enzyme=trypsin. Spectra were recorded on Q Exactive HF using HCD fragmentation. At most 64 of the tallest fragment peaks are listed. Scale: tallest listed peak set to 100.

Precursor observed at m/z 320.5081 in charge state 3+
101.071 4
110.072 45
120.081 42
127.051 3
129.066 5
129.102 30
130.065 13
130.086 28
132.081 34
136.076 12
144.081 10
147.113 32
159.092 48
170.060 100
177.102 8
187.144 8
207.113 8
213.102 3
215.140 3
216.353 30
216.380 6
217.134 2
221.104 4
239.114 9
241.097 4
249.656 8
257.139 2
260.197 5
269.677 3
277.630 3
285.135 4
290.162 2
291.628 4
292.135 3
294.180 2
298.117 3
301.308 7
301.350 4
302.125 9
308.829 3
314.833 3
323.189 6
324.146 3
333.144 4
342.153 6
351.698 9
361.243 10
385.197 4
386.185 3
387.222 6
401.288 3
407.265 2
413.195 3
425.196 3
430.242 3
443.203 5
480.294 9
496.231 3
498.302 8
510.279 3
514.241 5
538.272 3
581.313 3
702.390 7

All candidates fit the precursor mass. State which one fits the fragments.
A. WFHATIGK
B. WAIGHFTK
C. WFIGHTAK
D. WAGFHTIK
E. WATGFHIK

WAGFHTIK, candidate D. Per candidate, the matched b and y ions number 2 for A, 4 for B, 3 for C, 9 for D and 5 for E.

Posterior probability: 99%
Annotation:
- y_1, 147.113
- y_2, 260.197
- y_3, 361.243
- y_4, 498.302
- y_4^2, 249.656
- y_5^2, 323.189
- y_6, 702.390
- y_6^2, 351.698
- y_7^2, 387.222
- y_1-18, 129.102
- y_1-17, 130.086
- y_4-18, 480.294
- prec-17^3, 314.833
- internal-GFH, 342.153
- internal-FHT, 386.185
- internal-AGFH, 413.195
- internal-GFHT, 443.203
- immonium H, 110.072
- immonium F, 120.081
- immonium W, 159.092